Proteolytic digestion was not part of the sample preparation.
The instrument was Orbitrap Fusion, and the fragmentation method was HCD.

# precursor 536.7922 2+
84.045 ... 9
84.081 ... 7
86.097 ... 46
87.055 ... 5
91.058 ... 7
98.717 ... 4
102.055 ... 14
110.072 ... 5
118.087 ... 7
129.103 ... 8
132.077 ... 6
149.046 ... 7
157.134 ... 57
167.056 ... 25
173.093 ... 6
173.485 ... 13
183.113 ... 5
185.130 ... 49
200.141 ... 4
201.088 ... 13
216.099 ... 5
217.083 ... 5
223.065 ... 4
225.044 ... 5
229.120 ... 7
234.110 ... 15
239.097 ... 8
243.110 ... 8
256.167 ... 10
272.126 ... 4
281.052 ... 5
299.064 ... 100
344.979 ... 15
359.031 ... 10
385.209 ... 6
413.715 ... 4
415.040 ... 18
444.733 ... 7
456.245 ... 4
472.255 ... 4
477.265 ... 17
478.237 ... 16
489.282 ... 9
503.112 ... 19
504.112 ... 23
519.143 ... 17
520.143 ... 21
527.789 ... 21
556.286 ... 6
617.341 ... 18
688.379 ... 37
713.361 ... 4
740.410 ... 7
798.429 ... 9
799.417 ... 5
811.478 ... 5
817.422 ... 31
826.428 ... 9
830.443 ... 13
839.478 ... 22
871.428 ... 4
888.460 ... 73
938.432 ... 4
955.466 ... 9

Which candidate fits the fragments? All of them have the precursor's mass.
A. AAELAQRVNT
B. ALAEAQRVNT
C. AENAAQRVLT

B
Ion types: b and y; matched: 10 for A, 14 for B and 2 for C.

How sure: near certain, 99%
Ions assigned: 234.110 = y2, 489.282 = y4, 617.341 = y5, 688.379 = y6, 817.422 = y7, 888.460 = y8, 444.733 = y8²⁺, 185.130 = b2, 256.167 = b3, 385.209 = b4, 456.245 = b5, 740.410 = b7, 839.478 = b8, 477.265 = b9²⁺, 102.055 = y1-H2O, 216.099 = y2-H2O, 217.083 = y2-NH3, 472.255 = y4-NH3, 799.417 = y7-H2O, 871.428 = y8-NH3, 157.134 = a2, 811.478 = a8, 527.789 = p-H2O²⁺, 173.093 = internal-AE-CO, 201.088 = internal-AE, 272.126 = internal-AEA, 84.045 = imm E-H2O, 86.097 = imm L/I, 87.055 = imm N